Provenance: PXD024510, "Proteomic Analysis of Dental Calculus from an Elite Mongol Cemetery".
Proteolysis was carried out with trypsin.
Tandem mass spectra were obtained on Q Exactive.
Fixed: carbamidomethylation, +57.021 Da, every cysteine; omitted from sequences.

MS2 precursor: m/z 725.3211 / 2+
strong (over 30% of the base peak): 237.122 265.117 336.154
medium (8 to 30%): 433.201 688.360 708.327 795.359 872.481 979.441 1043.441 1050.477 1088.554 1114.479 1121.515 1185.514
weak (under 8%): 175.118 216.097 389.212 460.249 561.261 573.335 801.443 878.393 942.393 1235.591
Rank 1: TYAATM(ox)SFQREE
ID confidence: secure, 99%
Could also be: -
PTMs: oxidation on M6; Calculated monoisotopic mass: 1448.6242 Da; Intensity explained: 82%; Backbone bonds with an ion: 8 of 11; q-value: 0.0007; Stretches of unproven order: T1-Y2, R10-E12
Peak assignments: 237.122: a2, 265.117: b2, 336.154: b3, 433.201: y3, 561.261: y4, 708.327: y5, 795.359: y6, 878.393: y7-CH4SO, 942.393: y7, 979.441: y8-CH4SO, 1043.441: y8, 1050.477: y9-CH4SO, 1114.479: y9, 1121.515: y10-CH4SO, 1185.514: y10